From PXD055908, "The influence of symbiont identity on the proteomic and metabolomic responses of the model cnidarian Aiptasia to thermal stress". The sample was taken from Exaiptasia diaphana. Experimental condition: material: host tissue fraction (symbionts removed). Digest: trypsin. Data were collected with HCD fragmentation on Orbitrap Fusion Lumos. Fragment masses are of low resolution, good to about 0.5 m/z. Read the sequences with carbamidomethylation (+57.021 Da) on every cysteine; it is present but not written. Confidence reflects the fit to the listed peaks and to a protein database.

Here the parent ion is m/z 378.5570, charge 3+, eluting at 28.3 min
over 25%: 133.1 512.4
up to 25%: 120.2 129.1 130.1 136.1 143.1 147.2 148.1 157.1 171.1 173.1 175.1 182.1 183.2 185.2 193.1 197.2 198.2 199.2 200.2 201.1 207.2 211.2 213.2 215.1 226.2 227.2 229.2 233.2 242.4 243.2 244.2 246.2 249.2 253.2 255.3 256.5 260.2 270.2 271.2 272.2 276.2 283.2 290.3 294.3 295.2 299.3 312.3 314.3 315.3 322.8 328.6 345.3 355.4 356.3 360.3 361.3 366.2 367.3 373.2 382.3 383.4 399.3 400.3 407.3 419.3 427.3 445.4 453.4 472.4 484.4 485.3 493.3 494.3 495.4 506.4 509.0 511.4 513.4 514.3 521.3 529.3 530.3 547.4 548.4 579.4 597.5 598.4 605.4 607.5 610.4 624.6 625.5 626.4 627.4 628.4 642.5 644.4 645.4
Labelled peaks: [(120.2, "imm F"), (129.1, "y1-18"), (147.2, "y1"), (201.1, "a2 or b4(2+)"), (229.2, "b2"), (294.3, "y2"), (407.3, "y3"), (506.4, "y4"), (529.3, "b5"), (605.4, "y5")]
Peptide call: VEGDKVVLFK (near certain)
Modifications: none
Error: -0.0 ppm
Explained intensity: 13%
Protein match: Protein disulfide-isomerase (A0A913X8F3)
Location: 194-203
Precursor neutral mass: 1132.649 Da